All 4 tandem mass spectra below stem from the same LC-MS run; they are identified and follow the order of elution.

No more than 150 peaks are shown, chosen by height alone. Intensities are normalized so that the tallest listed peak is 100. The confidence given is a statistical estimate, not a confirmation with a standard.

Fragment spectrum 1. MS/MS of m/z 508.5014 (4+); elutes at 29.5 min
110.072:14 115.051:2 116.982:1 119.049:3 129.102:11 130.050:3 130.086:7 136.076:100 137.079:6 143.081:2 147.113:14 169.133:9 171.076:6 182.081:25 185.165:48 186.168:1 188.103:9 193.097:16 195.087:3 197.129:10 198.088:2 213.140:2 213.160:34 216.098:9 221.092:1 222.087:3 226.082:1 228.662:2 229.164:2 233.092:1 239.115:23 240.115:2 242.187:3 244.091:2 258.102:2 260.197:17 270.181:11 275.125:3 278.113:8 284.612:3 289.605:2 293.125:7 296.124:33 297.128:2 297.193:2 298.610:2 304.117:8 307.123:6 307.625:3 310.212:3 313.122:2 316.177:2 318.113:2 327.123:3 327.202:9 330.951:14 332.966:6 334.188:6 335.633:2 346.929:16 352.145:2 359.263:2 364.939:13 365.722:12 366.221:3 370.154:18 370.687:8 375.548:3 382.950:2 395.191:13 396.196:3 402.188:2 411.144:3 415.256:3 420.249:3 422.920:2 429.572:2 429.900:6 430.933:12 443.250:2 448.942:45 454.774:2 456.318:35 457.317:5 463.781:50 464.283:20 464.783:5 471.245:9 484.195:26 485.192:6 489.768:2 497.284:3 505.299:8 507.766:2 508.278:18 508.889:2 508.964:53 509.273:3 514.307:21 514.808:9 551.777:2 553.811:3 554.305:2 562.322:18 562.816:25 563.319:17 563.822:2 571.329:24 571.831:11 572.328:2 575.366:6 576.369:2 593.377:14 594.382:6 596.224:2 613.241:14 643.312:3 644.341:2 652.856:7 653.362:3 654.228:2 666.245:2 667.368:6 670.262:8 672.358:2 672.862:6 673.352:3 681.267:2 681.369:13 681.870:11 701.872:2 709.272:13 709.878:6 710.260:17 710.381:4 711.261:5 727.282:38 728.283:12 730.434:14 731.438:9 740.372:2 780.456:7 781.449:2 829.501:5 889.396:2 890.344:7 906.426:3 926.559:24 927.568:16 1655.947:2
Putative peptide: THMNEGGYNTPVHHPVIK (99%)
Protein's organism: Homo sapiens; Measured neutral mass: 2029.976 Da
Interpreted peaks: 147.113 [y(1)]; 260.197 [y(2)]; 359.263 [y(3)]; 456.318 [y(4)]; 228.662 [y(4)++]; 593.377 [y(5)]; 297.193 [y(5)++]; 730.434 [y(6)]; 365.722 [y(6)++]; 829.501 [y(7)]; 415.256 [y(7)++]; 926.559 [y(8)]; 463.781 [y(8)++]; 514.307 [y(9)++]; 571.329 [y(10)++]; 652.856 [y(11)++]; 681.369 [y(12)++]; 709.878 [y(13)++]; 239.115 [b(2)]; 370.154 [b(3)]; 484.195 [b(4)]; 613.241 [b(5)]; 307.123 [b(5)++]; 670.262 [b(6)]; 335.633 [b(6)++]; 727.282 [b(7)]; 890.344 [b(8)]; 129.102 [y(1)-H2O]; 130.086 [y(1)-NH3]; 242.187 [y(2)-H2O]; 505.299 [y(9)-H2O++]; 562.322 [y(10)-H2O++]; 562.816 [y(10)-NH3++]; 644.341 [y(11)-NH3++]; 672.358 [y(12)-H2O++]; 672.862 [y(12)-NH3++]; 352.145 [b(3)-H2O]; 298.610 [b(5)-NH3++]; 327.123 [b(6)-NH3++]; 709.272 [b(7)-H2O]; 710.260 [b(7)-NH3]; 115.051 [int. GG]; 169.133 [int. PV-CO]; 185.165 [int. VI-CO]; 188.103 [int. NT-CO]; 193.097 [int. GY-CO]; 197.129 [int. PV]; 198.088 [int. NT-H2O]; 213.160 [int. VI]; 216.098 [int. NT]; 221.092 [int. GY]; 226.082 [int. NE-H2O]; 244.091 [int. NE]; 275.125 [int. HH]; 278.113 [int. YN]; 310.212 [int. PVI]; 334.188 [int. PVH]; 471.245 [int. PVHH]; 667.368 [int. PVHHPV]; 110.072 [H immonium]; 136.076 [Y immonium]; 137.079 [Y immonium 13C]; 186.168 [int. VI-CO 13C]; 307.625 [b(5)++ 13C]; 366.221 [y(6)++ 13C]; 457.317 [y(4) 13C]; 464.283 [y(8)++ 13C]; 464.783 [y(8)++ 13C2]; 514.808 [y(9)++ 13C]; 563.319 [y(10)-NH3++ 13C]; 563.822 [y(10)-NH3++ 13C2]; 571.831 [y(10)++ 13C]; 572.328 [y(10)++ 13C2]; 594.382 [y(5) 13C]; 653.362 [y(11)++ 13C]; 681.870 [y(12)++ 13C]; 710.381 [y(13)++ 13C]; 711.261 [b(7)-NH3 13C]; 728.283 [b(7) 13C]; 731.438 [y(6) 13C]; 927.568 [y(8) 13C]

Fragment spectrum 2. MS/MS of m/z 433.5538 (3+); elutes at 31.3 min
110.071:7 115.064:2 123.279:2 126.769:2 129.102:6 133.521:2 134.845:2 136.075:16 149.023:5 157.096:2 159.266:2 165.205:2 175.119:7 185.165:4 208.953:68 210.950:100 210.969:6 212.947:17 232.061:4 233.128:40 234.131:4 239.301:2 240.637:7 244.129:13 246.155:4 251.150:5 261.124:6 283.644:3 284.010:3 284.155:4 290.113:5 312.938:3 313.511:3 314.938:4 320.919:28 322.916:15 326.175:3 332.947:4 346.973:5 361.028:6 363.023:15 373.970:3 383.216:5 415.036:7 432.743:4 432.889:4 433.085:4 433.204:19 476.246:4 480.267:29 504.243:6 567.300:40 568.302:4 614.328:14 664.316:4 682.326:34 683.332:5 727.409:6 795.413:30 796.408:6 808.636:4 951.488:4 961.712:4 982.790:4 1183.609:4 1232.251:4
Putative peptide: PYSGVLDSPHAR (99%)
Protein's organism: Homo sapiens; Measured neutral mass: 1297.640 Da
Interpreted peaks: 175.119 [y(1)]; 246.155 [y(2)]; 383.216 [y(3)]; 480.267 [y(4)]; 240.637 [y(4)++]; 567.300 [y(5)]; 284.155 [y(5)++]; 682.326 [y(6)]; 795.413 [y(7)]; 951.488 [y(9)]; 476.246 [y(9)++]; 261.124 [b(2)]; 504.243 [b(5)]; 664.316 [y(6)-H2O]; 1183.609 [y(11)-H2O]; 233.128 [a(2)]; 244.129 [int. SGV]; 110.071 [H immonium]; 136.075 [Y immonium]; 234.131 [a(2) 13C]; 568.302 [y(5) 13C]; 683.332 [y(6) 13C]

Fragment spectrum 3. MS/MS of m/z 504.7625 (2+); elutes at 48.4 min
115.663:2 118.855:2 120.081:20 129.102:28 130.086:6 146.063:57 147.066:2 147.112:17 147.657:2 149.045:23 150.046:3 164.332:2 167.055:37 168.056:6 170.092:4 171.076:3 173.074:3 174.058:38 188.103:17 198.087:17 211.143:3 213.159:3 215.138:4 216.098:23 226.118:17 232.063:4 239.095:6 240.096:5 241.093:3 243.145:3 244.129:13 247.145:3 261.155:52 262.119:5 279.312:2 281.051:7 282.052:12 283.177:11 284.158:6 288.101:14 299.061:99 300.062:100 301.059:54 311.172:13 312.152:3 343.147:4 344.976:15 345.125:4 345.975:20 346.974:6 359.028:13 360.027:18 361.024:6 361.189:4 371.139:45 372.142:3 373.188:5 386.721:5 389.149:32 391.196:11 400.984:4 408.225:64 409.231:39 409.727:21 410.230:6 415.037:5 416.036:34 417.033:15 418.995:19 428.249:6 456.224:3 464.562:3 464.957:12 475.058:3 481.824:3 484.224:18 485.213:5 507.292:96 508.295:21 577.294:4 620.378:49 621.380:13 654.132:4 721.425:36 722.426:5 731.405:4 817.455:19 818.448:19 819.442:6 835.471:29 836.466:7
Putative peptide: [Acetyl]-MNTIVFNK (99%)
Protein's organism: Homo sapiens; Measured neutral mass: 1007.510 Da
Interpreted peaks: 147.112 [y(1)]; 261.155 [y(2)]; 408.225 [y(3)]; 507.292 [y(4)]; 620.378 [y(5)]; 721.425 [y(6)]; 835.471 [y(7)]; 174.058 [b(1)]; 288.101 [b(2)]; 389.149 [b(3)]; 129.102 [y(1)-H2O]; 130.086 [y(1)-NH3]; 243.145 [y(2)-H2O]; 244.129 [y(2)-NH3]; 391.196 [y(3)-NH3]; 817.455 [y(7)-H2O]; 818.448 [y(7)-NH3]; 409.727 [y(7)-NH3++]; 371.139 [b(3)-H2O]; 484.224 [b(4)-H2O]; 146.063 [a(1)]; 188.103 [int. NT-CO]; 198.087 [int. NT-H2O]; 213.159 [int. IV]; 215.138 [int. TI]; 216.098 [int. NT]; 247.145 [int. VF]; 262.119 [int. FN]; 361.189 [int. VFN]; 428.249 [int. NTIV]; 120.081 [F immonium]; 147.066 [a(1) 13C]; 372.142 [b(3)-H2O 13C]; 410.230 [y(7)-NH3++ 13C]; 508.295 [y(4) 13C]; 621.380 [y(5) 13C]; 722.426 [y(6) 13C]; 836.466 [y(7) 13C]

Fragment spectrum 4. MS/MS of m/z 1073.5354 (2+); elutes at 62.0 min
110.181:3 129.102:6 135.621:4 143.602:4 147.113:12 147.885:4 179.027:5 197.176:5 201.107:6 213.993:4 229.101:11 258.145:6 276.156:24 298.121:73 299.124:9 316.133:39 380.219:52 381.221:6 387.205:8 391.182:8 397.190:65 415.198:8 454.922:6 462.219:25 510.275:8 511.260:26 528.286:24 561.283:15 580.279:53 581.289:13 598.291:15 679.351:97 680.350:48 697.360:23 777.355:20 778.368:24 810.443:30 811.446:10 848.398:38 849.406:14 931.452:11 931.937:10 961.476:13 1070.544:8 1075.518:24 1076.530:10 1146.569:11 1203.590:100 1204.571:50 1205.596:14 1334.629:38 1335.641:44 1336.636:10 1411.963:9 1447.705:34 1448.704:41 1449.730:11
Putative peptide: LGIPMSVLMGANIASEVADEK isolated at M+1 (90%)
Protein's organism: Homo sapiens; Measured neutral mass: 2145.056 Da (M+1 peak)
Interpreted peaks: 147.113 [y(1)]; 276.156 [y(2)]; 391.182 [y(3)]; 462.219 [y(4)]; 561.283 [y(5)]; 777.355 [y(7)]; 848.398 [y(8)]; 961.476 [y(9)]; 1075.518 [y(10)]; 1146.569 [y(11)]; 1203.590 [y(12)]; 1334.629 [y(13)]; 1447.705 [y(14)]; 931.452 [y(18)++]; 129.102 [y(1)-H2O]; 258.145 [y(2)-H2O]; 298.121 [int. PMS-H2O]; 316.133 [int. PMS]; 415.198 [int. PMSV]; 528.286 [int. PMSVL]; 299.124 [int. PMS-H2O 13C]; 849.406 [y(8) 13C]; 1076.530 [y(10) 13C]; 1335.641 [y(13) 13C]; 1336.636 [y(13) 13C2]; 1448.704 [y(14) 13C]

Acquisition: The specimen is from Homo sapiens. Proteolysis: trypsin. Fragment ions were generated by HCD.